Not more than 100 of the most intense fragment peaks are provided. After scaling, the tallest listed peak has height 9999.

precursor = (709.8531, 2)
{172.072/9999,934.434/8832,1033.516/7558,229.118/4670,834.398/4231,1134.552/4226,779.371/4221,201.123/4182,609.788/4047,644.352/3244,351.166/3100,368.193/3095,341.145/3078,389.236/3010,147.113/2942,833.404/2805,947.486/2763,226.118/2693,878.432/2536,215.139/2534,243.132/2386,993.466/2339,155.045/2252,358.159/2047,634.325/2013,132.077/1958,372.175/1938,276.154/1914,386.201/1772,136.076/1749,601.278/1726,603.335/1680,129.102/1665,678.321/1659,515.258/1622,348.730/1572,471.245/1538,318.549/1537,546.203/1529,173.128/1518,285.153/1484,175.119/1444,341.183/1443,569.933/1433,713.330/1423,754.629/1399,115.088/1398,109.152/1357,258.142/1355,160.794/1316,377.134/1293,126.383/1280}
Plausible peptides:
- GNLTVTDDDVIEK - 0.99
Mods: none
Molecular formula: C59H99N15O25
Calculated monoisotopic mass: 1417.6937 Da
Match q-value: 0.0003
Protein: E1 ubiquitin-activating enzyme (LOC112279994, A0A2K1KTW3)
Neutral mass: 1417.692 Da
Order not shown by the fragments: G1-N2, D9-V10
Ions assigned: 147.113 [y1], 276.154 [y2], 389.236 [y3], 603.335 [y5], 833.404 [y7], 934.434 [y8], 1033.516 [y9], 1134.552 [y10], 172.072 [b2], 285.153 [b3], 386.201 [b4], 129.102 [y1-H2O], 258.142 [y2-H2O], 351.166 [y6-NH3++], 155.045 [b2-NH3], 368.193 [b4-H2O], 173.128 [internal TV-CO], 201.123 [internal TV], 215.139 [internal LT], 243.132 [internal IE]

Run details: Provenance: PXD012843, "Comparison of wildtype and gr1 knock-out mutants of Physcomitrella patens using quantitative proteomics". The biological source of the sample is Physcomitrium patens. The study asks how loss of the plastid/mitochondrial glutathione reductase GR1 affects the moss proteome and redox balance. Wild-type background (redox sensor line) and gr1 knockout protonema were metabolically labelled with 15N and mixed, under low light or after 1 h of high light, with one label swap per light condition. Experimental condition: material: protonema; treatment: high light; time: 1 h; mixed genotypes: wild type background (plastid roGFP2 sensor line) and gr1 knockout. Digestion protease: trypsin. Spectra were recorded on Q Exactive using HCD fragmentation.